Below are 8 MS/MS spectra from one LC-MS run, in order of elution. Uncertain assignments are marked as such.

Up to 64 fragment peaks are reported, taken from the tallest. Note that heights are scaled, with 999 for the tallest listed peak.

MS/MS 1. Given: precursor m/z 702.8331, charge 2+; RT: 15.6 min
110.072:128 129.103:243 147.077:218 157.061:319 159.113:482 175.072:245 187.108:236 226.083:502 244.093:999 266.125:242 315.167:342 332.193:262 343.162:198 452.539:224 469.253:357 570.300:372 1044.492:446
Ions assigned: 332.193 (y(3) +QGK), 469.253 (y(4) +H), 570.300 (y(5) +T), 1044.492 (y(9)), 175.072 (b(2) +SS), 129.103 (y(1)-H2O), 187.108 (y(2)-NH3), 315.167 (y(3)-NH3), 157.061 (b(2)-H2O), 244.093 (b(3)-H2O), 343.162 (b(4)-H2O), 147.077 (a(2)), 266.125 (internal-HQ), 110.072 (imm. H)
Candidates, best first: {"SSSVSC(+57.02)QVTHQGK": "90%"}
Error: +3.8 ppm
Backbone bonds with an ion: 5 of 12
Protein match: Immmunoglobulin lambda light chain variable region (IGL, A0A0A1E6M0)
Cleavage: one end was not made by the enzyme

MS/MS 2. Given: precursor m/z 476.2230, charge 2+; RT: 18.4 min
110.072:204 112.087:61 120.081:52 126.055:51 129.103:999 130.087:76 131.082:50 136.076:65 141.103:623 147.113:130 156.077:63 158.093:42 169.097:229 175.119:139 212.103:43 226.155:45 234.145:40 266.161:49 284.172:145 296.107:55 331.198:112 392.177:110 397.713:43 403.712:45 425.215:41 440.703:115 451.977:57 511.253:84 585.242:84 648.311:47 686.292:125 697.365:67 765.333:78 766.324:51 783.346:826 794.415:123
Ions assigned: 175.119 (y(1) +R), 425.215 (y(3) +YS), 585.242 (y(4) +C(+57.02)), 686.292 (y(5) +T), 783.346 (y(6) +P), 392.177 (y(6)^2+), 440.703 (y(7)^2+ +P), 169.097 (b(2) +AP), 158.093 (y(1)-NH3), 765.333 (y(6)-H2O), 766.324 (y(6)-NH3), 141.103 (a(2)), 112.087 (imm. R-NH3), 136.076 (imm. Y)
Candidates, best first: {"APPTC(+57.02)YSR": "99%"}
Error: +3.6 ppm
Backbone bonds with an ion: 6 of 7
Protein match: Cytokine like 1 (CYTL1, F6WCB7)
Cleavage: one end was not made by the enzyme

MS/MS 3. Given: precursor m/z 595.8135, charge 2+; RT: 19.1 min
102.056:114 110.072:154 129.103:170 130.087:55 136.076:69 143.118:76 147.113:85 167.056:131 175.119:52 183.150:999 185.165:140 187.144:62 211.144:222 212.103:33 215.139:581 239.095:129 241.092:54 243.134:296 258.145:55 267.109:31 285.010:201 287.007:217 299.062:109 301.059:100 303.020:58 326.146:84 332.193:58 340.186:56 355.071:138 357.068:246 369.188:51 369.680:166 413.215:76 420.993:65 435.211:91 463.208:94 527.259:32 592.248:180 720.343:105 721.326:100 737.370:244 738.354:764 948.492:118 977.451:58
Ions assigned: 147.113 (y(1) +K), 413.215 (y(3) +HQ(+0.98)), 527.259 (y(4) +N), 738.354 (y(6) +PN), 369.680 (y(6)^2+), 948.492 (y(8) +PI), 243.134 (b(2) +IE), 340.186 (b(3) +P), 129.103 (y(1)-H2O), 130.087 (y(1)-NH3), 258.145 (y(2)-H2O), 721.326 (y(6)-NH3), 215.139 (a(2)), 326.146 (internal-PNN), 463.208 (internal-PNNH), 592.248 (internal-PNNHQ(+0.98)), 102.056 (imm. E), 110.072 (imm. H)
Candidates, best first: {"IEPIPNNHQ(+0.98)K": "85%", "IEPIPDNHQK": "5%"}
The evidence is split between these peptides.
Error: +2.8 ppm
Backbone bonds with an ion: 6 of 9
Protein match: Immunoglobulin heavy constant mu (IGHM, A0A3Q2I9S7)

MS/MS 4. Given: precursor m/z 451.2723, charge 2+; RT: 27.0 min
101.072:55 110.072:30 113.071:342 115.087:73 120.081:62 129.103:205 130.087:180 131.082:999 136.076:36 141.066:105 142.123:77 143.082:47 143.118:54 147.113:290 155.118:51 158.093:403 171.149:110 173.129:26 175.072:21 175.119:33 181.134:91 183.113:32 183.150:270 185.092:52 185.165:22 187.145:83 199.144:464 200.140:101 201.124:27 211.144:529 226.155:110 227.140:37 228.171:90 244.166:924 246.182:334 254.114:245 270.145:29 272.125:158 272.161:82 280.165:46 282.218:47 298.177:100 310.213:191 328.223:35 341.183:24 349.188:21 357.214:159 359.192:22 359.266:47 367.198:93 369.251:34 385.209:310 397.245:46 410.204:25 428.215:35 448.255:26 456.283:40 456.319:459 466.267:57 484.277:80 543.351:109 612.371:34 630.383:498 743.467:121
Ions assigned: 147.113 (y(1) +K), 246.182 (y(2) +V), 359.266 (y(3) +L), 456.319 (y(4) +P), 543.351 (y(5) +S), 630.383 (y(6) +S), 743.467 (y(7) +L), 272.161 (b(2) +(+57.02)-TL), 359.192 (b(3) +S), 129.103 (y(1)-H2O), 130.087 (y(1)-NH3), 228.171 (y(2)-H2O), 612.371 (y(6)-H2O), 341.183 (b(3)-H2O), 428.215 (b(4)-H2O), 131.082 (a(1)), 244.166 (a(2)), 173.129 (internal-LS-CO), 175.072 (internal-SS), 183.113 (internal-LS-H2O), 183.150 (internal-PL-CO), 185.092 (internal-SP), 201.124 (internal-LS), 211.144 (internal-PL), 254.114 (internal-SSP-H2O), 272.125 (internal-SSP), 280.165 (internal-SPL-H2O), 298.177 (internal-SPL), 310.213 (internal-PLV), 385.209 (internal-LSSP), 397.245 (internal-SPLV)
Candidates, best first: {"(+57.02)-TLSSPLVK": "85%"}
Error: +2.2 ppm
Backbone bonds with an ion: 7 of 7

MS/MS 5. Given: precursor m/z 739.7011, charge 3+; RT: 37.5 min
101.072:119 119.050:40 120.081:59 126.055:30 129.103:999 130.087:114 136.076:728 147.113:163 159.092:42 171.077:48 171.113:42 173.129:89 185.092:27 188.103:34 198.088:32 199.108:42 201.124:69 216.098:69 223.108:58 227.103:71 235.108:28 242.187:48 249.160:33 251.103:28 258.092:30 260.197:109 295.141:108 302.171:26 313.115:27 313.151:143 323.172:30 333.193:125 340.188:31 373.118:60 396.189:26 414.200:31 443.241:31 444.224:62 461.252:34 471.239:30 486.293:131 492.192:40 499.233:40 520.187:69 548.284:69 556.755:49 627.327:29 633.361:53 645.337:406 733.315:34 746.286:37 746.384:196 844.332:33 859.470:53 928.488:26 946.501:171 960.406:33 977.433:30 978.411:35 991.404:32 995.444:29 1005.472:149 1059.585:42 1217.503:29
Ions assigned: 147.113 (y(1) +K), 333.193 (y(2) +W), 461.252 (y(3) +Q), 548.284 (y(4) +S), 645.337 (y(5) +P), 323.172 (y(5)^2+), 746.384 (y(6) +T), 859.470 (y(7) +L), 946.501 (y(8) +S), 1059.585 (y(9) +L), 216.098 (b(2) +QS), 995.444 (b(10)), 129.103 (y(1)-H2O), 130.087 (y(1)-NH3), 443.241 (y(3)-H2O), 444.224 (y(3)-NH3), 627.327 (y(5)-H2O), 928.488 (y(8)-H2O), 198.088 (b(2)-H2O), 313.115 (b(3)-H2O), 733.315 (b(7)-NH3), 977.433 (b(10)-H2O), 978.411 (b(10)-NH3), 101.072 (a(1)), 188.103 (a(2)), 171.113 (internal-TP-CO), 173.129 (internal-LS-CO), 185.092 (internal-PS), 199.108 (internal-TP), 201.124 (internal-LS), 223.108 (internal-SY-CO), 235.108 (internal-YA), 251.103 (internal-SY), 295.141 (internal-PSQ-H2O), 302.171 (internal-SLT), 313.151 (internal-PSQ), 414.200 (internal-TPSQ), 499.233 (internal-PSQW), 136.076 (imm. Y), 159.092 (imm. W)
Candidates, best first: {"QSN(+0.98)GKYAASSYLSLTPSQWK": "85%"}
Error: +2.9 ppm
Backbone bonds with an ion: 11 of 19
Protein match: Immmunoglobulin lambda light chain variable region (IGL, A0A0A1E6M0)

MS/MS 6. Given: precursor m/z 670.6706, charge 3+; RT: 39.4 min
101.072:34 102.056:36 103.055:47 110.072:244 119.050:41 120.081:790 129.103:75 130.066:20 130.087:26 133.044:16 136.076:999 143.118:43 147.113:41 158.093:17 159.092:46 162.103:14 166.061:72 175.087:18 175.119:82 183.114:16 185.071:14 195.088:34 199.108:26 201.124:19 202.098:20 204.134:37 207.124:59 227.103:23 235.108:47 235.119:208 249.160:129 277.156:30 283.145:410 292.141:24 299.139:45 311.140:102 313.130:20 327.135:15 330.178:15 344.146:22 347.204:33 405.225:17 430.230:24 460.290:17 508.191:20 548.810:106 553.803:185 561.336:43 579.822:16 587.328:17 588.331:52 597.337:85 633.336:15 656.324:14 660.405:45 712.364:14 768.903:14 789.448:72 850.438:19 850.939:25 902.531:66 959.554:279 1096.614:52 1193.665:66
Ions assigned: 175.119 (y(1) +R), 347.204 (y(3) +TA), 460.290 (y(4) +I), 561.336 (y(5) +T), 660.405 (y(6) +V), 789.448 (y(7) +E), 902.531 (y(8) +L), 959.554 (y(9) +G), 1096.614 (y(10) +H), 548.810 (y(10)^2+), 1193.665 (y(11) +P), 597.337 (y(11)^2+), 712.364 (y(13)^2+ +DD), 768.903 (y(14)^2+ +I), 850.438 (y(15)^2+ +Y), 311.140 (b(2) +FY), 158.093 (y(1)-NH3), 330.178 (y(3)-NH3), 588.331 (y(11)-H2O^2+), 283.145 (a(2)), 183.114 (internal-VT-H2O), 195.088 (internal-HG), 201.124 (internal-VT), 207.124 (internal-PH-CO), 235.119 (internal-PH), 249.160 (internal-YI-CO), 277.156 (internal-YI), 292.141 (internal-PHG), 299.139 (internal-YY-CO), 327.135 (internal-YY), 344.146 (internal-IDD), 405.225 (internal-PHGL), 633.336 (internal-PHGLEV), 102.056 (imm. E), 110.072 (imm. H), 120.081 (imm. F), 136.076 (imm. Y), 850.939 (y(15)^2+ isotope)
Candidates, best first: {"FYYIDDPHGLEVTITAR": "75%"}

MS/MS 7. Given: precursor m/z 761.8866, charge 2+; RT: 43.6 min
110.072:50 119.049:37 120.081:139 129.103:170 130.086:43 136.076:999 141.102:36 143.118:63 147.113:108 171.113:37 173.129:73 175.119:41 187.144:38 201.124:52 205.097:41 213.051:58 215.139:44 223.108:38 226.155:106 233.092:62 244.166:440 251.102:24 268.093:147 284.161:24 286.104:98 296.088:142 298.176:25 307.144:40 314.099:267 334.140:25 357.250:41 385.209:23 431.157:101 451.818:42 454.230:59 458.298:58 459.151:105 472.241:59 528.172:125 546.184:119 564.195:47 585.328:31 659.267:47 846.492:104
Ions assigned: 147.113 (y(1) +K), 244.166 (y(2) +P), 357.250 (y(3) +L), 458.298 (y(4) +T), 846.492 (y(8)), 213.051 (b(2) +DN(-17.03)), 314.099 (b(3) +T), 564.195 (b(5) +YS), 129.103 (y(1)-H2O), 130.086 (y(1)-NH3), 226.155 (y(2)-H2O), 296.088 (b(3)-H2O), 459.151 (b(4)-H2O), 546.184 (b(5)-H2O), 659.267 (b(6)-H2O), 286.104 (a(3)), 173.129 (internal-SL-CO), 187.144 (internal-TL-CO), 201.124 (internal-SL), 215.139 (internal-TL), 223.108 (internal-YS-CO), 233.092 (internal-YS-H2O), 251.102 (internal-YS), 136.076 (imm. Y)
Candidates, best first: {"DN(-17.03)TYSLSSTLTLPK": "75%"}

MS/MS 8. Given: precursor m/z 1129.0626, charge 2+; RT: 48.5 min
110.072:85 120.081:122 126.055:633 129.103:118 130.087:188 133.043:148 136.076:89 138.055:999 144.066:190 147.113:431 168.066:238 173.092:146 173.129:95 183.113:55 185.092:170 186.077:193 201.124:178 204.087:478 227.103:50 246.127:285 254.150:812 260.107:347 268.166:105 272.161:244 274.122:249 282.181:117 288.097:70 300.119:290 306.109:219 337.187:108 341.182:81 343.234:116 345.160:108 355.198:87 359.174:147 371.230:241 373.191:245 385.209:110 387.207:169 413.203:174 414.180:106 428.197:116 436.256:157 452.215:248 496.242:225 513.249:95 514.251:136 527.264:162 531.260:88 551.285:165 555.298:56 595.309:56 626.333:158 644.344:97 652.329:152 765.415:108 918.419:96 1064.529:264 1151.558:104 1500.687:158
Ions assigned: 147.113 (y(1) +K), 452.215 (y(3) +SW(+31.99)), 551.285 (y(4) +V), 652.329 (y(5) +T), 765.415 (y(6) +L), 1064.529 (y(9) +PSD), 1151.558 (y(10) +S), 1500.687 (y(13) +SDF), 173.092 (b(2) +AT), 272.161 (b(3) +V), 371.230 (b(4) +V), 531.260 (b(5) +C(+57.02)), 644.344 (b(6) +L), 129.103 (y(1)-H2O), 130.087 (y(1)-NH3), 254.150 (b(3)-H2O), 513.249 (b(5)-H2O), 626.333 (b(6)-H2O), 343.234 (a(4)), 300.119 (internal-PSD), 359.174 (internal-VVC(+57.02)), 373.191 (internal-VC(+57.02)L), 387.207 (internal-C(+57.02)LI), 413.203 (internal-PSDL), 514.251 (internal-PSDLT), 120.081 (imm. F), 133.043 (imm. C(cam))
Candidates, best first: {"ATVVC(+57.02)LISDFSPSDLTVSW(+31.99)K": "90%"}
Error: +5.4 ppm
Backbone bonds with an ion: 13 of 19

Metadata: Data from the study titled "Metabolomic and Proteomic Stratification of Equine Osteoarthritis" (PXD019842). Species: Equus caballus. Sample conditions: material: synovial fluid; extract: native (no depletion). Proteolytic enzyme: trypsin. Mass spectrometer used: Q Exactive.